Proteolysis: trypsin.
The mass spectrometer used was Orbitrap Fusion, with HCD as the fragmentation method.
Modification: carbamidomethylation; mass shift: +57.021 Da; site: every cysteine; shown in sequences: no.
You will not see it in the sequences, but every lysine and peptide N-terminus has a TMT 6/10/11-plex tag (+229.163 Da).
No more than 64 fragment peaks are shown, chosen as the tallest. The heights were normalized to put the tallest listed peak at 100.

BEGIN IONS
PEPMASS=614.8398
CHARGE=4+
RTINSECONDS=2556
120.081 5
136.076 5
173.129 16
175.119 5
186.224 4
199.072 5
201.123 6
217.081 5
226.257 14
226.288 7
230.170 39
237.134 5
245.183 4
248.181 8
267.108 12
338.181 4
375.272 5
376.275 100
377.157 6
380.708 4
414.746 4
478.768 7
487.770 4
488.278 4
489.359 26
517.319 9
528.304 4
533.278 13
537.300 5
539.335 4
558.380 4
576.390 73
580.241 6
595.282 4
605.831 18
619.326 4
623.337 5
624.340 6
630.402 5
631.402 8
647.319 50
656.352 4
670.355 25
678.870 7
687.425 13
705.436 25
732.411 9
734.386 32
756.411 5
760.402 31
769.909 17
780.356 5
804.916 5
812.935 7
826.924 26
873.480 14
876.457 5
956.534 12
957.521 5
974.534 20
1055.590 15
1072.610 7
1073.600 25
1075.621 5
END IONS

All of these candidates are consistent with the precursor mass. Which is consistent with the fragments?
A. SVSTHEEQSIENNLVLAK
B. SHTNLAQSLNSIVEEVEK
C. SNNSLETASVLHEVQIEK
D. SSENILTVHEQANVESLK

It is D, SSENILTVHEQANVESLK. Series b and y, matched ions: 1 for A, 1 for B, 3 for C and 17 for D.

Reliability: firm, 99%
What each peak is: 376.275 [y1] | 576.390 [y3] | 647.319 [b4] | 230.170 [tag ion] | 734.386 [b11++] | 760.402 [b5] | 489.359 [y2] | 826.924 [b13++] | 670.355 [b10++] | 1073.600 [b8] | 705.436 [y4] | 974.534 [b7] | 605.831 [b9++] | 769.909 [b12++] | 173.129 [TV-CO internal] | 1055.590 [b8-H2O] | 873.480 [b6] | 687.425 [y4-H2O] | 533.278 [b3] | 267.108 [HE internal] | 732.411 [a5] | 201.123 [TV internal] | 876.457 [b14++] | 237.134 [VH internal] | 217.081 [SE internal] | 199.072 [SE-H2O internal] | 619.326 [a4] | 338.181 [TVH internal] | 558.380 [y3-H2O] | 245.183 [y2++]